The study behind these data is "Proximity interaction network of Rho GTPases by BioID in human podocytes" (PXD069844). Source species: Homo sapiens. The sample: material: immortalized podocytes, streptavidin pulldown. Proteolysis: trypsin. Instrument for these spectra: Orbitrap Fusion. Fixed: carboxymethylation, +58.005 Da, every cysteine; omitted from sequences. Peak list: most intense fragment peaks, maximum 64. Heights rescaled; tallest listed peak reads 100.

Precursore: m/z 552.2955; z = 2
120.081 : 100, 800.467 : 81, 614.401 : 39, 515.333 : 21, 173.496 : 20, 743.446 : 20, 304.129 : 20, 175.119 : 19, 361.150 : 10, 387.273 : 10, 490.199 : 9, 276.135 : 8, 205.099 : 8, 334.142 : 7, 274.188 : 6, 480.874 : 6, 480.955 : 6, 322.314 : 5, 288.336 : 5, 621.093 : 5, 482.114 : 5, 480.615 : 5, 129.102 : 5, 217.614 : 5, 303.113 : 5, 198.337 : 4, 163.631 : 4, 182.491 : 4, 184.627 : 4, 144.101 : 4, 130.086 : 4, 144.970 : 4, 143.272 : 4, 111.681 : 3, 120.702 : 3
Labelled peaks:
175.12,y1
274.19,y2
387.27,y3
515.33,y4
614.40,y5
743.45,y6
800.47,y7
304.13,b3
361.15,b4
490.20,b5
276.14,a3
205.10,int(FG)
334.14,int(FGE)
120.08,Imm-F
Proposed peptide: (+27.99)-GAFGEVQLVR - 0.90
Elemental formula: C49H78N14O15 | Monoisotopic mass: 1102.5771 Da | Precursor mass error: -0.6 ppm | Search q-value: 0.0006